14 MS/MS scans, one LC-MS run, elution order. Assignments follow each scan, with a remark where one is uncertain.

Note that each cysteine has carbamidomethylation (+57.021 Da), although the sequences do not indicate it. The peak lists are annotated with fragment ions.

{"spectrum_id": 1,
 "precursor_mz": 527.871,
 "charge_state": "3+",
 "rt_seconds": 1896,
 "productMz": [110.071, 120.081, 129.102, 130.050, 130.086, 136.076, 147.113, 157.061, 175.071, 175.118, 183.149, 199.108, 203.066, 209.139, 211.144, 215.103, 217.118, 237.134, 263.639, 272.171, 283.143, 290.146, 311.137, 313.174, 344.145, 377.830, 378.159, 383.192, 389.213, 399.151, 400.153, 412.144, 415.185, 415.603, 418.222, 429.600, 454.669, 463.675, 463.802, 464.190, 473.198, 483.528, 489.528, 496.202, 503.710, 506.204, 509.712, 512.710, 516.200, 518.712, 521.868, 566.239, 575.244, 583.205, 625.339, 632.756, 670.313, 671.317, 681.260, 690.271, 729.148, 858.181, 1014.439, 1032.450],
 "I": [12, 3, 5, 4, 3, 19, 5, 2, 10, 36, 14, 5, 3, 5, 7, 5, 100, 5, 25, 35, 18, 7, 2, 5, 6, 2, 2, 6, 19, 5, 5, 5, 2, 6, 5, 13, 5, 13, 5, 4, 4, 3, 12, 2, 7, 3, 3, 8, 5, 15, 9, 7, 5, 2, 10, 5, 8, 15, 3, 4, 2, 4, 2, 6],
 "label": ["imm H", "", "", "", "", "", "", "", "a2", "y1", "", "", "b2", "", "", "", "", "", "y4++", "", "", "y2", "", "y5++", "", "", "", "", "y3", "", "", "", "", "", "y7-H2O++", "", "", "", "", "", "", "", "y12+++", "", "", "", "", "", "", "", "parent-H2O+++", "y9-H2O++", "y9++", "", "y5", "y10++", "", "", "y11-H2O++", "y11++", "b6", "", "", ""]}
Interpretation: DSDDEEEVVHVDR plus a calcium ion in place of two protons (+37.947 Da), site not determined (highly likely, 90%)
From protein: Syntaxin-1B (Stx1b, P61264)

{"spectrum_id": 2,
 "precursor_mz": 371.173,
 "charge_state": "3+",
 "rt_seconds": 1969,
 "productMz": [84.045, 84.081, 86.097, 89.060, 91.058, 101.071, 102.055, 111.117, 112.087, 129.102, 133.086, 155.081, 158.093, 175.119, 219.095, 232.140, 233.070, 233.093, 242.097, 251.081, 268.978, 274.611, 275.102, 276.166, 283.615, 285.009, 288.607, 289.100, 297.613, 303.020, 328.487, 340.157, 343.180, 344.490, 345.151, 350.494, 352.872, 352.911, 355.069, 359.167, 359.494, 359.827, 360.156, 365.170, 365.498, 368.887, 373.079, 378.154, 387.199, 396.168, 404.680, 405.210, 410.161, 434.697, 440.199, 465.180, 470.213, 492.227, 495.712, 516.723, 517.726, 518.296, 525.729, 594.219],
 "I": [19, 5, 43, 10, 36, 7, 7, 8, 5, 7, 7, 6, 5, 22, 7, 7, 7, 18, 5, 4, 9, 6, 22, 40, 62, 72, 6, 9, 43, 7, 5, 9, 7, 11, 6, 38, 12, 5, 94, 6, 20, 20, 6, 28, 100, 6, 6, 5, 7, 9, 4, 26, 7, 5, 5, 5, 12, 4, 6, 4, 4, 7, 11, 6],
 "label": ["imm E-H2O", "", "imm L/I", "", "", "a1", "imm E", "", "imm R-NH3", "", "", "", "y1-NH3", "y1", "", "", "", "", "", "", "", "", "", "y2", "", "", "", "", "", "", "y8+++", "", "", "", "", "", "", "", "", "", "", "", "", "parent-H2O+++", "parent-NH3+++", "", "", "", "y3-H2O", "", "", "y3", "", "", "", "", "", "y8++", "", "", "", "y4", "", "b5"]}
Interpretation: QALNEIETR with a calcium ion in place of two protons (+37.947 Da); the site is not settled (more likely than not, 70%)

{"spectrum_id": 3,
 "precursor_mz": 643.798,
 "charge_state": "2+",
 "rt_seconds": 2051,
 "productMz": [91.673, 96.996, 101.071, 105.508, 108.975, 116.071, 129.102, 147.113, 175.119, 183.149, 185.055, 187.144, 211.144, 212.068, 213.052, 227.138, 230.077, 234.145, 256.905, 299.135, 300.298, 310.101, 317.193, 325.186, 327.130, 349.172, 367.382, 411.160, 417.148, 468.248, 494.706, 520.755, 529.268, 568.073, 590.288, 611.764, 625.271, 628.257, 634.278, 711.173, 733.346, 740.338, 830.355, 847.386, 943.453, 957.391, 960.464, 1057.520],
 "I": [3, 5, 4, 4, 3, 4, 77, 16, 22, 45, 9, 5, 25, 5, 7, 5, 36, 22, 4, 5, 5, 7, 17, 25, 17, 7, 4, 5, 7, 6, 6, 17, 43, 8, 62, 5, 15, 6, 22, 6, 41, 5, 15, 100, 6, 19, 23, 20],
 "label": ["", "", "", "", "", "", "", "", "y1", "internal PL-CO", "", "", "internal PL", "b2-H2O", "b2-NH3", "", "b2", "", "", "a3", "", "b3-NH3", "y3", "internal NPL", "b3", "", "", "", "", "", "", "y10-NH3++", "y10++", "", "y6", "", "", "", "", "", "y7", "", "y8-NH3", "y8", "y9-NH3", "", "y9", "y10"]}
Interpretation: DNPLNE[Methyl]GTDAAR (highly likely, 90%)
From protein: Synaptogyrin-1 (Syngr1, O55100); Order not shown by the fragments: D1-N2, G7-D9

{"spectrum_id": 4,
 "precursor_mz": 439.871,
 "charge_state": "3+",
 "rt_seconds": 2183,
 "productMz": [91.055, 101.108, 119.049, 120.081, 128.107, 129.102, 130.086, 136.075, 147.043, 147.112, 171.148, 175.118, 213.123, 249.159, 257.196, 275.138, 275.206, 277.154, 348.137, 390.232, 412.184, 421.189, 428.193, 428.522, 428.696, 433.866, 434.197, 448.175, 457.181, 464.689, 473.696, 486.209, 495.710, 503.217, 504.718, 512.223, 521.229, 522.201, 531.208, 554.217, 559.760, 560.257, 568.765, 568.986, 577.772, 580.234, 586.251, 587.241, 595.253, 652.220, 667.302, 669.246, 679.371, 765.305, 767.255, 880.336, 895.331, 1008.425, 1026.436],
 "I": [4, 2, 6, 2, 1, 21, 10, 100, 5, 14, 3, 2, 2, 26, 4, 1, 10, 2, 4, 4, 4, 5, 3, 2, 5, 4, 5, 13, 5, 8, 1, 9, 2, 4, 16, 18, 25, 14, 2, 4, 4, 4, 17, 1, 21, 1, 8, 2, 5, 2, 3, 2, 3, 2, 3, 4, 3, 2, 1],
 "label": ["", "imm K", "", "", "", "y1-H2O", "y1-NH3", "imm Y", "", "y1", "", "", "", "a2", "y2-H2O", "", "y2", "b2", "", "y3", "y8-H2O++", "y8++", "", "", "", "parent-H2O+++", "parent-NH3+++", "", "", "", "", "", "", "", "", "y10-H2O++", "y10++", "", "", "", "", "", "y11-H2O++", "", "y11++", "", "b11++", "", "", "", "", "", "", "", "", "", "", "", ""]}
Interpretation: YLAEVAAGDDKK + a potassium ion in place of a proton (+37.956 Da) (site open) (highly likely, 90%)
From protein: 14-3-3 protein zeta/delta (Ywhaz, P63101)

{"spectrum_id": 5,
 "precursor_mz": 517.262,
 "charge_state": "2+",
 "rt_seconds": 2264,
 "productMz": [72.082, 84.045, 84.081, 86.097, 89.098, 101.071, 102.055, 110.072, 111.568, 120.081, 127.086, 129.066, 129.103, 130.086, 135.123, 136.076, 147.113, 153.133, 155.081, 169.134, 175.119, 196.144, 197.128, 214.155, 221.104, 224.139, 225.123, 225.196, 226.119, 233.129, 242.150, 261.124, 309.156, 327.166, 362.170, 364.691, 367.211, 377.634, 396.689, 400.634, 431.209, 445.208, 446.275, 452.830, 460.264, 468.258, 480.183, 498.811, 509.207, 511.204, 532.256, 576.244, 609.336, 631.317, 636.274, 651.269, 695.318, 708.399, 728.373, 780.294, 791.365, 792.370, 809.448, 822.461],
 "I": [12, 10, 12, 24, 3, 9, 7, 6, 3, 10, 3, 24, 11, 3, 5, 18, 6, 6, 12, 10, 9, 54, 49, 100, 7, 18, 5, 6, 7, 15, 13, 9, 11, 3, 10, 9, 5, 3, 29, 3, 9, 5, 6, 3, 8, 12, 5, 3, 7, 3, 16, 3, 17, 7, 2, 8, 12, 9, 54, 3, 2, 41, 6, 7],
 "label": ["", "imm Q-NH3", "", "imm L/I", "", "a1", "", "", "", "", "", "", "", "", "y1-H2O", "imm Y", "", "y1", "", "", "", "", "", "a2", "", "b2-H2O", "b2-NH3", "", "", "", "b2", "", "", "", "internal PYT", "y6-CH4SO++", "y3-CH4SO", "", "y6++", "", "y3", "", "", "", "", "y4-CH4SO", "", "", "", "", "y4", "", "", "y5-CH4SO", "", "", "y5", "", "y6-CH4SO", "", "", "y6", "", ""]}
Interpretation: QIPYTMM[Oxidation]K[Label:13C(6)] (about even, 50%) / QIPYTM[Oxidation]MK[Label:13C(6)] (about even, 50%)
Positional isomers that this scan does not fully resolve.
From protein: Solute carrier family 25 member 3 (Slc25a3, Q8VEM8)

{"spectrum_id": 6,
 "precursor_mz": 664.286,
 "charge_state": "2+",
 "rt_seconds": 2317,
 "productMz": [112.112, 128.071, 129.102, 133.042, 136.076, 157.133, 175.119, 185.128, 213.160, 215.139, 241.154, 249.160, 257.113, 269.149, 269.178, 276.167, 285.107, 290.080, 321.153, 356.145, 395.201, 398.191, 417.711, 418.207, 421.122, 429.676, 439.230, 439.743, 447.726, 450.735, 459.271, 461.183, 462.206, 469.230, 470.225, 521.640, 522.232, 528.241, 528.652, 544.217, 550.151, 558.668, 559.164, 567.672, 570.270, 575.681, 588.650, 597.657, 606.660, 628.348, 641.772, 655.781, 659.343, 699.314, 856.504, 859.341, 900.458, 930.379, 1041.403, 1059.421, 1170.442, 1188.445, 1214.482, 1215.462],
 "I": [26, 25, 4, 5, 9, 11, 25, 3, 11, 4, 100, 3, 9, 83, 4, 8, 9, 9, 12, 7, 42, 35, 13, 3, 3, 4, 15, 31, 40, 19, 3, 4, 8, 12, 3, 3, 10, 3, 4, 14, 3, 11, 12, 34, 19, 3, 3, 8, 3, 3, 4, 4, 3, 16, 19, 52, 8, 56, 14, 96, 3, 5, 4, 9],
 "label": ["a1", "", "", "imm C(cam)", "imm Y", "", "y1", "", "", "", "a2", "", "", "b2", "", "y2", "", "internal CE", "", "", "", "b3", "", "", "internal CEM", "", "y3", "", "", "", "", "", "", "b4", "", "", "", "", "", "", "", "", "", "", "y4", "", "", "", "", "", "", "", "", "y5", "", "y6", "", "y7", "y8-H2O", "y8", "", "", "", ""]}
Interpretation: [Delta:H(2)C(2)]-IEEACEMYTR (highly likely, 85%)
From protein: Beta-soluble NSF attachment protein (Napb, P28663); Order not shown by the fragments: I1-E2

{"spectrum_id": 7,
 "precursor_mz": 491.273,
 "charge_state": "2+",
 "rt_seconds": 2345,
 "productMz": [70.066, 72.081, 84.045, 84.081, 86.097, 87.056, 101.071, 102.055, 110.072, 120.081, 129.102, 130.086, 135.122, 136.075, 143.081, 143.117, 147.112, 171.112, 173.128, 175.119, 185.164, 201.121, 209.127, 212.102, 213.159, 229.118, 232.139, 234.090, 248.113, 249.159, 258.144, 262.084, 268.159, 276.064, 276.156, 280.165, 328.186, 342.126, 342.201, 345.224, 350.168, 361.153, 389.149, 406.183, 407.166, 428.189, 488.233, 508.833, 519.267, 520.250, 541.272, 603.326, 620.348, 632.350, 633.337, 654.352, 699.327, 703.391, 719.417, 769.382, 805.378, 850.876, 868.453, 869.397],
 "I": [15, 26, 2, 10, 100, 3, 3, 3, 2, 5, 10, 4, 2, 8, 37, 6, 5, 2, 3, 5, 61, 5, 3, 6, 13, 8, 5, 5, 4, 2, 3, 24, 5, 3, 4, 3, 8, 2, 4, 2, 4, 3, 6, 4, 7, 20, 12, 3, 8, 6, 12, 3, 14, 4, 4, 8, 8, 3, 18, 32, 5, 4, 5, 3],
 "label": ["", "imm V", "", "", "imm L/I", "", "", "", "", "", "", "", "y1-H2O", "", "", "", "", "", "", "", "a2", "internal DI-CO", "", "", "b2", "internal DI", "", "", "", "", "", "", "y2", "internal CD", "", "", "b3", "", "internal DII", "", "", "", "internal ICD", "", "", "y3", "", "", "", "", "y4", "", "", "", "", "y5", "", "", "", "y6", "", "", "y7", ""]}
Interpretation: LVDIICDK[Label:13C(6)] (almost certain, 99%)
Order not shown by the fragments: D7-K8

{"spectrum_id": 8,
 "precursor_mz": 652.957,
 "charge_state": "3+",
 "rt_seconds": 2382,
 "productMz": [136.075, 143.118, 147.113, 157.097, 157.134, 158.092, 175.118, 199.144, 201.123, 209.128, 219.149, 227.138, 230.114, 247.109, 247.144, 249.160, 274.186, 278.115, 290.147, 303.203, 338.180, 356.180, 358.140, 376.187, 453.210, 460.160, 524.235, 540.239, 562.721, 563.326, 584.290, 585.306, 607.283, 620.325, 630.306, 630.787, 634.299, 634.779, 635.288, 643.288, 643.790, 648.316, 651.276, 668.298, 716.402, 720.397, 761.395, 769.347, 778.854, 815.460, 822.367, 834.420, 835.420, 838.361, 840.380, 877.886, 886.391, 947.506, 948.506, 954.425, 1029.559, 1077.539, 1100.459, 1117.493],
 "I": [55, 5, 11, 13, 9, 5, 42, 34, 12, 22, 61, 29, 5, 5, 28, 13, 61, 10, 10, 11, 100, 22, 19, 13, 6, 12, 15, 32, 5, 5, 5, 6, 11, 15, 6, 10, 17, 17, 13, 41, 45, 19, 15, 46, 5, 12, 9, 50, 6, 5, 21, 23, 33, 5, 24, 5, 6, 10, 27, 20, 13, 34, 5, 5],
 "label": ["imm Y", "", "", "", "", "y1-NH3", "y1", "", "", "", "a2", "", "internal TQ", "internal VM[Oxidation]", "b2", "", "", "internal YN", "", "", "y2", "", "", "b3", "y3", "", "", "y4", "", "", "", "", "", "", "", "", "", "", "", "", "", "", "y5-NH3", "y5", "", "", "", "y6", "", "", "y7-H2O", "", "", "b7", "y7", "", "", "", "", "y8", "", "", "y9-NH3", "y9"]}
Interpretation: FVEVM[Oxidation]SEYNATQSDYR picked at isotope +2 (almost certain, 99%)
From protein: Syntaxin-1A (Stx1a, O35526); Order not shown by the fragments: F1-V2, V4-E7

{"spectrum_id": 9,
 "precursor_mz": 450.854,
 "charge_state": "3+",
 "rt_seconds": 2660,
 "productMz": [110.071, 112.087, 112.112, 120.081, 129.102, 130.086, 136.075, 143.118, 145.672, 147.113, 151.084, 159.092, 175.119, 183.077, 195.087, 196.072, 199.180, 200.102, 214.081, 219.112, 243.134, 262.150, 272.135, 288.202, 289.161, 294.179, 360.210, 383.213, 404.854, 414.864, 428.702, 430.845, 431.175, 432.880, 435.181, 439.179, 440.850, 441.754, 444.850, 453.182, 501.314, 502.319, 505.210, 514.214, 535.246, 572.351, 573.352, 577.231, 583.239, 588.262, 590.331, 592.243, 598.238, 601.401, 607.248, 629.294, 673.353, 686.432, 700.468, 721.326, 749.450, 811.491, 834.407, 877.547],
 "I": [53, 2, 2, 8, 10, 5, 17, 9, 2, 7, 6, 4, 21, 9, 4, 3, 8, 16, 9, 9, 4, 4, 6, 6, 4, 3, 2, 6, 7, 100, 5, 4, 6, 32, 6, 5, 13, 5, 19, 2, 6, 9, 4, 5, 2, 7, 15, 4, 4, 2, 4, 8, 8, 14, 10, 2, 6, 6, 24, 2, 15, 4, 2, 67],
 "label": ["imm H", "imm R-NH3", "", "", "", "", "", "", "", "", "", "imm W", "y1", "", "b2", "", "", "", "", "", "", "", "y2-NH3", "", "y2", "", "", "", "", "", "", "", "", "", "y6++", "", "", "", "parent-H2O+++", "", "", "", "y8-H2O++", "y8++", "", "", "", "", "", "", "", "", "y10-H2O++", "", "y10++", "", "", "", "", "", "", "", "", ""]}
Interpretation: HGESAWNLENR and a calcium ion in place of two protons (+37.947 Da), position not fixed by the fragments (less likely, 35%)

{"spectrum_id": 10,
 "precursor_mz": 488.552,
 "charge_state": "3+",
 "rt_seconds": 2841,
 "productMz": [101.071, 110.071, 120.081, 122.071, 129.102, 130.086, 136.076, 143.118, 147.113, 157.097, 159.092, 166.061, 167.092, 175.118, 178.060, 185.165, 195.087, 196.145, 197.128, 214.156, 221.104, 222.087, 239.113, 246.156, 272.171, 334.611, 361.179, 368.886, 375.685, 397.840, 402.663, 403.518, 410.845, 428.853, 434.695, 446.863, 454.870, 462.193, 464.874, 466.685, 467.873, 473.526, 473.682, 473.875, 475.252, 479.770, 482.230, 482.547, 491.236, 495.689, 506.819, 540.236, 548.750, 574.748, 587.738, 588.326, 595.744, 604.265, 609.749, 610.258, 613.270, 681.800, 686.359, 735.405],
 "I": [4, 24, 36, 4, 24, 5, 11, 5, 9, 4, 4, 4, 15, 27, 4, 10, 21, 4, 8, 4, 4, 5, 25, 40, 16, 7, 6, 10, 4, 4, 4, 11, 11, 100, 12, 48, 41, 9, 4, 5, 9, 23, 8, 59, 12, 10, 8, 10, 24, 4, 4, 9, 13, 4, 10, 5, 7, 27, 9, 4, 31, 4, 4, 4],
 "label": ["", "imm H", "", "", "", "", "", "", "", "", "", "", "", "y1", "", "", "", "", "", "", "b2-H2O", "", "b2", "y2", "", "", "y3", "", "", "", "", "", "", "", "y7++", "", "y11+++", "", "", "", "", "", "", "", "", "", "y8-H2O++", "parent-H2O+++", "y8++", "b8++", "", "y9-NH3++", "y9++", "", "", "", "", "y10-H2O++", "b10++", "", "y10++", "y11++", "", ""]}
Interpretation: THEDILENLDAR with a calcium ion in place of two protons (+37.947 Da) (unlocalised) (highly likely, 90%)
From protein: 3-mercaptopyruvate sulfurtransferase (Mpst, Q99J99)

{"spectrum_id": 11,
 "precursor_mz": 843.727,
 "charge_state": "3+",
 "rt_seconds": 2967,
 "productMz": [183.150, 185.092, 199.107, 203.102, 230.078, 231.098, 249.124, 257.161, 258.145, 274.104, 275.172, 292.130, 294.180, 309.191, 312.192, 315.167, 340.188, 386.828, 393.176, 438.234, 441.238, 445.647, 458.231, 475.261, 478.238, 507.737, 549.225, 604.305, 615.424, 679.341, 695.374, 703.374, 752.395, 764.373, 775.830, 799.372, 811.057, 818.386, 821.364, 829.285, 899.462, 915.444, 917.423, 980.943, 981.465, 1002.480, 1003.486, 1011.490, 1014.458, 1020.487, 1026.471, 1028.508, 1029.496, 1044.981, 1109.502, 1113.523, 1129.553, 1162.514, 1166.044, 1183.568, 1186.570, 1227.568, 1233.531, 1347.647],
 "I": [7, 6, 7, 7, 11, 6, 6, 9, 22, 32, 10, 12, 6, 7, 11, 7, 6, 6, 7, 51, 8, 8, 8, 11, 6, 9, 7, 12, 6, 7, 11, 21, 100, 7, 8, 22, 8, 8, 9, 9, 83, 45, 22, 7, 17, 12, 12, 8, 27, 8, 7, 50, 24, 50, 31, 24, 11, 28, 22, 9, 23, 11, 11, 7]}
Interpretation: not identified

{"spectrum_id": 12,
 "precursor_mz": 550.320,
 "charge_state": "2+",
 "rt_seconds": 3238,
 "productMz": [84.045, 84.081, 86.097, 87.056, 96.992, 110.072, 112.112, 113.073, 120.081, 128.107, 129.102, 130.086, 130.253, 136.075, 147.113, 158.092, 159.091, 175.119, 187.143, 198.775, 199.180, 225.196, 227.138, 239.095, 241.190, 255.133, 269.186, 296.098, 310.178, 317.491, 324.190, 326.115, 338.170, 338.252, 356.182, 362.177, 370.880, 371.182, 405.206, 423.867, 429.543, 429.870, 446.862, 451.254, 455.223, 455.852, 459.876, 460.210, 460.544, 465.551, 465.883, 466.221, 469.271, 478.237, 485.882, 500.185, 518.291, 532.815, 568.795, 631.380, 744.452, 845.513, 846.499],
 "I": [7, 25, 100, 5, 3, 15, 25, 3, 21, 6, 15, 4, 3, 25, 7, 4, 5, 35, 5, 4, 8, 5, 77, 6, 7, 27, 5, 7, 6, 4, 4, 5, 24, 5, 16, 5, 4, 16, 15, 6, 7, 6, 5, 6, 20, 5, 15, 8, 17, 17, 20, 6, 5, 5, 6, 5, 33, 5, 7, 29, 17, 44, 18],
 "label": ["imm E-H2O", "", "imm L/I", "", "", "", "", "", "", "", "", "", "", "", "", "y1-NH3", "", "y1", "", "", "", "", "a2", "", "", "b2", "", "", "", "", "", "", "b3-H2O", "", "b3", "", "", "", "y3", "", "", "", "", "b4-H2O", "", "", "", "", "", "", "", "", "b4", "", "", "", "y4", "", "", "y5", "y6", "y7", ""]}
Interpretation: [Delta:H(2)C(2)]-DLTLLITER (highly likely, 85%)
From protein: Protein shisa-4 (Shisa4, Q8CA71); Order not shown by the fragments: D1-L2, T7-E8

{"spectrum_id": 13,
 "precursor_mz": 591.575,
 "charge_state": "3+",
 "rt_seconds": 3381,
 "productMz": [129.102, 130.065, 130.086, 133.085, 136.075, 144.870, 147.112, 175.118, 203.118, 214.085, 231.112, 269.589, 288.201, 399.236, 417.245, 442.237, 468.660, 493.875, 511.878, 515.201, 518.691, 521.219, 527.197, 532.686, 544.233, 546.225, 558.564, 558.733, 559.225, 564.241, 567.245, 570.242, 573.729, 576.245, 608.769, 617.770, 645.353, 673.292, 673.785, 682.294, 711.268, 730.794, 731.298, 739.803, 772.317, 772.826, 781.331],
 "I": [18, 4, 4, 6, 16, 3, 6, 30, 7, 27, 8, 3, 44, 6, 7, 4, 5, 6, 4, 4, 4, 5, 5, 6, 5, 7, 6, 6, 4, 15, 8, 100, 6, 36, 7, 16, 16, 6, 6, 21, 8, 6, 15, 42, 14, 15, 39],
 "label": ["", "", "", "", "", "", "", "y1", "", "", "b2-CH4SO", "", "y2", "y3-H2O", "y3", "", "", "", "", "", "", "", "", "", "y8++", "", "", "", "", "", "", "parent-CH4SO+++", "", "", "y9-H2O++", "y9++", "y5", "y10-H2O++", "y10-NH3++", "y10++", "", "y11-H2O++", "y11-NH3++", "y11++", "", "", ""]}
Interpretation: FM[Oxidation]DEFFEQVEEIR plus a calcium ion in place of two protons (+37.947 Da), site not determined (highly likely, 90%)

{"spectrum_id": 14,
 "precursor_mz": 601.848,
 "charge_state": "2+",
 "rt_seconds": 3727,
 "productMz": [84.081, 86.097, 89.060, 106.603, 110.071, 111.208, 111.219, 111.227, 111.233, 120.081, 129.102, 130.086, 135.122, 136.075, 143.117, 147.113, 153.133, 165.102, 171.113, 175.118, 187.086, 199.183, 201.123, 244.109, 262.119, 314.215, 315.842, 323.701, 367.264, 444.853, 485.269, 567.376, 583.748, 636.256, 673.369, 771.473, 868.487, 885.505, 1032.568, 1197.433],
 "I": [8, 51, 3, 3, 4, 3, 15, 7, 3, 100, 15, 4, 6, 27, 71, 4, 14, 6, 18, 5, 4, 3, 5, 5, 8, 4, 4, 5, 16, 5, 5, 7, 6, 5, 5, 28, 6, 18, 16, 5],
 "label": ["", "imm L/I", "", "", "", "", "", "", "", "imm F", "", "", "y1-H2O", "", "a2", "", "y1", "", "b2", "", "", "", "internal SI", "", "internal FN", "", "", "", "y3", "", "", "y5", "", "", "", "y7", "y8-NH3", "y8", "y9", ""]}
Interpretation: GIFNGFSITLK[Label:13C(6)] (almost certain, 99%)
From protein: Solute carrier family 25 member 3 (Slc25a3, Q8VEM8); Order not shown by the fragments: G1-I2, G5-F6, S7-I8, T9-L10

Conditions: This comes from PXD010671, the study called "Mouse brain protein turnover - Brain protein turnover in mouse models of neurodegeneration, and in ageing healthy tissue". The material is from Mus musculus. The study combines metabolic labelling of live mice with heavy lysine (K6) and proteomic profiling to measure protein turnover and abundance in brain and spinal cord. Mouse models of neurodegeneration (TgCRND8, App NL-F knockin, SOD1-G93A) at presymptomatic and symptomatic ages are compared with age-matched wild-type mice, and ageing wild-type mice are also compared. Recorded for this sample: medium: heavy lysine (13C6-lysine) diet. The enzyme used for digestion was trypsin. Fragment spectra were generated by HCD and measured on Q Exactive.